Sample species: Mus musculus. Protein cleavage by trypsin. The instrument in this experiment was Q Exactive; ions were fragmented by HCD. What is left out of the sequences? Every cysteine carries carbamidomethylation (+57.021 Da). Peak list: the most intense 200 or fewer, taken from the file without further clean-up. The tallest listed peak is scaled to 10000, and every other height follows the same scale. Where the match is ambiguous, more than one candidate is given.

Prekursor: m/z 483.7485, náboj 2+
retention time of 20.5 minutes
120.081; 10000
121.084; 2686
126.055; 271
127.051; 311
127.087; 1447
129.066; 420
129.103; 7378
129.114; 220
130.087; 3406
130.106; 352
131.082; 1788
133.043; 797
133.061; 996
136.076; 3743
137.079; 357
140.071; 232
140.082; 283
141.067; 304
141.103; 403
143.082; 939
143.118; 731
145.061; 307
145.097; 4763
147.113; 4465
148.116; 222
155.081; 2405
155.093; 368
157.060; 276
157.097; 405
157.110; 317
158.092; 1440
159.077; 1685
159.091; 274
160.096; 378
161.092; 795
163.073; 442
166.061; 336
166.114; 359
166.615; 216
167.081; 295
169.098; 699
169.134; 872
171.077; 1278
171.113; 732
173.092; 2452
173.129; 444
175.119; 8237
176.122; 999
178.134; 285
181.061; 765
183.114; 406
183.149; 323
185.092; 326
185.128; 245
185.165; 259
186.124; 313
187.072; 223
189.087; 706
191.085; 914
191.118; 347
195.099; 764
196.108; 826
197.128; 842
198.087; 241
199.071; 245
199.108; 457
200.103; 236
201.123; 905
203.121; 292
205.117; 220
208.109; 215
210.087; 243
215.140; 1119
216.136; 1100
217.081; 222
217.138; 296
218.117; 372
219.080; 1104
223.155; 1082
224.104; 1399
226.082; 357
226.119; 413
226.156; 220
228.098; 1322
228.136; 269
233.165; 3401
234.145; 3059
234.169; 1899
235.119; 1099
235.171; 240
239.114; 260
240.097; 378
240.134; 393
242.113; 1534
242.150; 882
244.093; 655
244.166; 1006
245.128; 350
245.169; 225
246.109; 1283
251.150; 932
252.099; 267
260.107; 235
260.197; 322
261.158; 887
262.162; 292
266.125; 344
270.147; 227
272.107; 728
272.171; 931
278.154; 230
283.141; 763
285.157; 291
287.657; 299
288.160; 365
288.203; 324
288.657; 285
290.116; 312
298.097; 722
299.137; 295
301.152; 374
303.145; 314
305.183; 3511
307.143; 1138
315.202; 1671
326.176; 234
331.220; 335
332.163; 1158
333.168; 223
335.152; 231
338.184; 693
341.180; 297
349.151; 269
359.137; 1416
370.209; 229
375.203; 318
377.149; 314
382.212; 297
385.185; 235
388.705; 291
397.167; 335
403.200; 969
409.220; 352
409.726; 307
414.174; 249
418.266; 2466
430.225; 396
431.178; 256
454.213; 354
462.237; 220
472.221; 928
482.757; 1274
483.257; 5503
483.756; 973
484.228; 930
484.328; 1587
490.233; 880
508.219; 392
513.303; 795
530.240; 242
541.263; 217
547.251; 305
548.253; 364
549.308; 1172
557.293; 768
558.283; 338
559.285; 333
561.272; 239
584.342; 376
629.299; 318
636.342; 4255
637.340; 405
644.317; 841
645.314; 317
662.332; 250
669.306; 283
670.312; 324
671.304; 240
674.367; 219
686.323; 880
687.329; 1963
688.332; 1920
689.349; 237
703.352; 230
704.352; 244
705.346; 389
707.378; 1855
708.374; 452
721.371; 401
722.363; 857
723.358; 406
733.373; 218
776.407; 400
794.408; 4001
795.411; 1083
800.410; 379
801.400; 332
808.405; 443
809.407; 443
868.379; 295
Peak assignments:
147.113	y1
234.145	y2
305.183	y3
418.266	y4
549.308	y5
636.342	y6
707.378	y7
794.408	y8
173.092	b2
129.103	y1-H2O
130.087	y1-NH3
216.136	y2-H2O
388.705	y8-H2O^2+
155.081	b2-H2O
242.113	b3-H2O
145.097	a2
228.098	int(SAS-H2O)
246.109	int(SAS)
272.107	int(ASM-H2O)
290.116	int(ASM)
332.163	int(SML)
377.149	int(SASM)
403.200	int(ASML)
130.106	y1-H2O isotope
148.116	y1 isotope
217.138	y2-H2O isotope
333.168	int(SML) isotope
637.340	y6 isotope
795.411	y8 isotope
Proposed peptide: ATSASMLASK
Confidence: 0.99
Competing matches: -
Formula: C39H71N11O15S | Monoisotopic mass: 965.4852 Da | Mass error: -2.8 ppm | Explained intensity: 32% | Bonds covered: 8 of 9 | Peptide ends: one end was not made by the enzyme